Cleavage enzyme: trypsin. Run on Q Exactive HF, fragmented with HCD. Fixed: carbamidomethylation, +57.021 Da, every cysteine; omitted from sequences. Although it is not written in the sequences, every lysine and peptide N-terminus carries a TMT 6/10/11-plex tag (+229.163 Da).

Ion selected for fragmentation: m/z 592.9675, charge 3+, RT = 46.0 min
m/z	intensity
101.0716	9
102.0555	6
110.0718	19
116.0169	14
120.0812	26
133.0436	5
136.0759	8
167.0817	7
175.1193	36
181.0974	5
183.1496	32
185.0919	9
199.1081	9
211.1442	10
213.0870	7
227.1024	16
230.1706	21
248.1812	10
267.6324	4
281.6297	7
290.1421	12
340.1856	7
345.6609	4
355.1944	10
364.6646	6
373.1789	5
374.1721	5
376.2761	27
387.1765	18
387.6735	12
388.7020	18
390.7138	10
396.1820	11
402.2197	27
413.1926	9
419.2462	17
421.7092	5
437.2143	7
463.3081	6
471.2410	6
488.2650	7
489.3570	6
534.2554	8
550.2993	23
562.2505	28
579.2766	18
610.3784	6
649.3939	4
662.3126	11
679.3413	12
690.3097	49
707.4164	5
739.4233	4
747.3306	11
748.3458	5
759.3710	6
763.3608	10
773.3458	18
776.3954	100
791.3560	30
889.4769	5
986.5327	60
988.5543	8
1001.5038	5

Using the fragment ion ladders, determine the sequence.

A neutral mass of 1775.881 Da follows from the precursor at m/z 592.9675 with charge 3+.

From a start of water plus a proton (19.018), the y ions read from the C-terminal end:
y1 175.1193: +156.1015 = R
y3 437.2143: +262.0950 = a gap consistent with D + F, or M + M
y4 550.2993: +113.0850 = L/I
y5 679.3413: +129.0420 = E
y6 776.3954: +97.0541 = P
y7 889.4769: +113.0815 = L/I
y8 986.5327: +97.0558 = P
MH+ exceeds the last y ion by 790.36, corresponding to an unread stretch

b series from the N-terminal end, starting value H+ (1.007):
b2 402.2197: +401.2124 = a gap consistent with D + G, after taking off the terminal +229.16
b3 562.2505: +160.0308 = C(+57.02)
b4 690.3097: +128.0592 = Q
b5 791.3560: +101.0463 = T
b7 1001.5038: +210.1478 = a gap consistent with L/I + P

Partial sequence: (401.2124 Da)CQTPLPEL(262.0950 Da)R. L = Leu or Ile.

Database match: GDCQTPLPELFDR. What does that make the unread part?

Gap 401.2124 -> [+229.1629]-GD (401.211)
Gap 262.0950 -> FD (262.095)
Total: 1775.872 Da calculated, 1775.881 Da from the precursor.

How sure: firm
Marked peaks: y1+ +R = 175.12 | y3+ +FD = 437.21 | y4+ +L = 550.30 | y5+ +E = 679.34 | y6+ +P = 776.40 | y6++ = 388.70 | y7+ +L = 889.48 | y8+ +P = 986.53 | b2+ +GD = 402.22 | b3+ +C = 562.25 | b4+ +Q = 690.31 | b5+ +T = 791.36 | b7+ +PL = 1001.50 | y5-NH3+ = 662.31 | y6-NH3+ = 759.37 | b5-H2O+ = 773.35 | a3+ = 534.26 | a5+ = 763.36 | int. TP-H2O = 181.10 | int. PL-CO = 183.15 | int. TP = 199.11 | int. PL = 211.14 | int. PE = 227.10 | int. LPE = 340.19 | immonium Q = 101.07 | immonium E = 102.06 | immonium F = 120.08 | immonium C(cam) = 133.04 | whole tag = 230.17